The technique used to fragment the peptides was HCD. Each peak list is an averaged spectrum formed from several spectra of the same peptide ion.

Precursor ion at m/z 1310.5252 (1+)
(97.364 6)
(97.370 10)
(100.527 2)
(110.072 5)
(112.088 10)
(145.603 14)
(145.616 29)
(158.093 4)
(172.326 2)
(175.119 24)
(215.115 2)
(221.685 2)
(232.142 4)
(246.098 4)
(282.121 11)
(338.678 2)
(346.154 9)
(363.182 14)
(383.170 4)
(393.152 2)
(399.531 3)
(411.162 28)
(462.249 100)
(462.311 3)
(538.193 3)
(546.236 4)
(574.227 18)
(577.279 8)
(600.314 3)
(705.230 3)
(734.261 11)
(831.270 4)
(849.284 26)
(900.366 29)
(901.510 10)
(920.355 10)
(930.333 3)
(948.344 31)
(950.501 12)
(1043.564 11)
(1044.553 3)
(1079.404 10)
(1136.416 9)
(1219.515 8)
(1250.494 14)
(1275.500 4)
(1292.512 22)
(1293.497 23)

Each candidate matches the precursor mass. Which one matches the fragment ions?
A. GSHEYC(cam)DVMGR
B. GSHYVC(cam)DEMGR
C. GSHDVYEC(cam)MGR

The answer is A, GSHEYC(cam)DVMGR. b and y ions with a match: 14 for A, 7 for B and 7 for C.

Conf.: high
Fragment matches: 462.249 [y4], 948.344 [b8], 900.366 [y7], 411.162 [b4], 849.284 [b7], 175.119 [y1], 1293.497 [precursor-NH3], 1292.512 [precursor-H2O], 574.227 [b5], 363.182 [y3], 282.121 [b3], 734.261 [b6], 1079.404 [b9], 112.088 [imm R-NH3], 920.355 [a8], 1136.416 [b10], 577.279 [y5], 110.072 [imm H], 232.142 [y2], 546.236 [a5], 383.170 [a4], 831.270 [b7-H2O], 930.333 [b8-H2O], 538.193 [int. YC(cam)DV]